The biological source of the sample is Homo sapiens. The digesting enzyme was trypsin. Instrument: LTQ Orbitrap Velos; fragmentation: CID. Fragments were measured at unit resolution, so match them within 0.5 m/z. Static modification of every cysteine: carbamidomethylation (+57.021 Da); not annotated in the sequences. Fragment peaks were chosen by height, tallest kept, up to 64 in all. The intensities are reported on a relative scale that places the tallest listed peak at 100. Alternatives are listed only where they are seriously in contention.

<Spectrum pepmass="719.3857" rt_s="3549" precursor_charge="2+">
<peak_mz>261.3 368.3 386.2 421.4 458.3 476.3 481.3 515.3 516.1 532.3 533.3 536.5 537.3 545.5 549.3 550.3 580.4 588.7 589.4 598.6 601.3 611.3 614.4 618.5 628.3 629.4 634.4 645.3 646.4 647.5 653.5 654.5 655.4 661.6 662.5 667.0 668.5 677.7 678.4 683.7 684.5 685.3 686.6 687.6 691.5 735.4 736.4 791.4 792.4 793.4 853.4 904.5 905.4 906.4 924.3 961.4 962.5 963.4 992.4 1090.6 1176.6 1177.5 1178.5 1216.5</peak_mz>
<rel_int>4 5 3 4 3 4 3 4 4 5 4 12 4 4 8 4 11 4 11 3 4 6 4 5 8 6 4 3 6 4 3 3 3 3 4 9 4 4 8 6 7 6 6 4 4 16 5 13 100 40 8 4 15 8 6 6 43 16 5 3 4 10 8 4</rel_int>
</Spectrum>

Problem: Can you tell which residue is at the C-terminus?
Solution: Lysine, symbol K.

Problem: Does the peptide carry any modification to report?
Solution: Yes. To report: a SILAC label on K14.

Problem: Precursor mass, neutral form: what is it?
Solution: The neutral mass is 1436.757 Da, from (m/z − 1.00728) × 2.

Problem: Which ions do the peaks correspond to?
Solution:
| m/z | ion |
|---|---|
| 421.4 | y4 |
| 549.3 | y5 |
| 678.4 | y6 |
| 735.4 | y7 |
| 792.4 | y8 |
| 905.4 | y9 |
| 962.5 | y10 |
| 1090.6 | y11 |
| 1177.5 | y12 |
| 589.4 | y12^2 |
| 476.3 | b4 |
| 533.3 | b5 |
| 646.4 | b6 |
| 1216.5 | b12 |
| 532.3 | y5-NH3 |
| 580.4 | y12-H2O^2 |
| 458.3 | b4-H2O |
| 515.3 | b5-H2O |
| 628.3 | b6-H2O |
| 736.4 | y7 M+1 |
| 793.4 | y8 M+1 |
| 906.4 | y9 M+1 |
| 963.4 | y10 M+1 |
| 1178.5 | y12 M+1 |

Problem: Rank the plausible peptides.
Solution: LFSQGIGGEQAQAK(+4.03)
Chance of being right: 0.99
Other candidates: n/a

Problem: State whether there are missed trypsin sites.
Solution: No missed sites.

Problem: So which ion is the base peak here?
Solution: m/z 792.4 represents y8, namely the last 8 residues (GGEQAQAK), charge 1+.

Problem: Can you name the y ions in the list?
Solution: y4, y5, y6, y7, y8, y9, y10, y11 and y12.